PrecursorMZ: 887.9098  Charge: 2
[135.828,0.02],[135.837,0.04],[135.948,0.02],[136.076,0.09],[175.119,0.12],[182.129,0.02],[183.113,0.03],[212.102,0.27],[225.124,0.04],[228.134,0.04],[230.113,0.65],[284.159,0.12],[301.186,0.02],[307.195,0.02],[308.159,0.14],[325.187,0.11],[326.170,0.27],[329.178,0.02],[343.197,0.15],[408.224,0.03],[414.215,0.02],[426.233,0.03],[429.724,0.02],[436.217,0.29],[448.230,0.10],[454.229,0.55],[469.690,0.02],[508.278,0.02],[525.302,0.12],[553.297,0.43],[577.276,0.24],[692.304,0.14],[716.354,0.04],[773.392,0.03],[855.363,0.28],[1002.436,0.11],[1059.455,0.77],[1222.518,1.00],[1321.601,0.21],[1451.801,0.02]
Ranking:
* [Gln->pyro-Glu]-QITQVYGFYDEC[Carbamidomethyl]LR: 99%
Elemental formula: C80H115N19O25S
Calculated mass: 1773.8032 Da
Precursor error: +1.0 ppm
Bond coverage: 11 of 13
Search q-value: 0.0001
Neutral mass: 1773.805 Da
Peak assignments:
136.076,Imm-Y
175.119,y1+
212.102,int TQ-H2O
225.124,b2+
228.134,int QV
230.113,int TQ
308.159,b3-H2O+
325.187,int ITQ-H2O
326.170,b3+
343.197,int ITQ
426.233,a4+
436.217,b4-H2O+
448.230,y3+
454.229,b4+
525.302,a5+
553.297,b5+
577.276,y4+
692.304,y5+
716.354,b6+
773.392,b7+
855.363,y6+
1002.436,y7+
1059.455,y8+
1222.518,y9+
1321.601,y10+

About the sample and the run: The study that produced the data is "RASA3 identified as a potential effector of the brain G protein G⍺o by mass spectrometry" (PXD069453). This one is from Mus musculus. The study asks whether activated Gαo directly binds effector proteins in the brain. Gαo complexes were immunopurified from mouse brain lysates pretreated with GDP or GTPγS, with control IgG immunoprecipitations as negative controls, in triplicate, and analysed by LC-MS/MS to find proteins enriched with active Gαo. Recorded for this sample: material: whole brain lysate immunoprecipitate; treatment: anti-Gαo IP, GDP; dose: 100 µM nucleotide; extract: gel plug in-gel tryptic digest. Protease for the digest: trypsin. These are HCD spectra acquired on Q Exactive Plus.